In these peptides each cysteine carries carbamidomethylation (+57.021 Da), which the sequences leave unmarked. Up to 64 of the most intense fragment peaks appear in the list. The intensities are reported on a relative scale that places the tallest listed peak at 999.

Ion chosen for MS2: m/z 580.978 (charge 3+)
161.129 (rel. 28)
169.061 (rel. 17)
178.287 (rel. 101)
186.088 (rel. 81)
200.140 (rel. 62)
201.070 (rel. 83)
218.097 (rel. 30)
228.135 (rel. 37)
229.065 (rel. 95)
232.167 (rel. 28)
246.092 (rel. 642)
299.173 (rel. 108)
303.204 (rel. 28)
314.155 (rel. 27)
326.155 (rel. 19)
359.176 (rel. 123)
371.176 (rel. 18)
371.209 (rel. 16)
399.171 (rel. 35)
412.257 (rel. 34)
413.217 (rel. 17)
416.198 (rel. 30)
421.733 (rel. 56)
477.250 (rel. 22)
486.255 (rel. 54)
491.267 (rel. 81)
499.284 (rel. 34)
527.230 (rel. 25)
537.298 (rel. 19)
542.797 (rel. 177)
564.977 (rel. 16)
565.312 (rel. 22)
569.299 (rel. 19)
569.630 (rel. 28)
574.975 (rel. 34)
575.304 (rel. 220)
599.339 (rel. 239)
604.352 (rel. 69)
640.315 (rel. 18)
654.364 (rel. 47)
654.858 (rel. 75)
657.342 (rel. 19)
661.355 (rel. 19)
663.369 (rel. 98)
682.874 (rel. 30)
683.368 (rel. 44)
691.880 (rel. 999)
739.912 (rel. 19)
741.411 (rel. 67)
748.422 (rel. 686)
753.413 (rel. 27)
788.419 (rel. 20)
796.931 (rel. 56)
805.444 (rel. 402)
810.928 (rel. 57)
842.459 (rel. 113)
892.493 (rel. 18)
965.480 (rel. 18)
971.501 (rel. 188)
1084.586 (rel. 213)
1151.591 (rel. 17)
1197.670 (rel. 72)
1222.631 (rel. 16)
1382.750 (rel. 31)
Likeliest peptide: none found
Precursor neutral mass: 1739.912 Da

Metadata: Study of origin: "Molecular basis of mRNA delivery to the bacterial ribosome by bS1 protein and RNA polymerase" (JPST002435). In terms of species, the sample is from Escherichia coli. The sample: fraction: peptide SEC fraction 8. For digestion, trypsin was used. For these measurements the instrument was Orbitrap Fusion Lumos and fragmentation was done by HCD.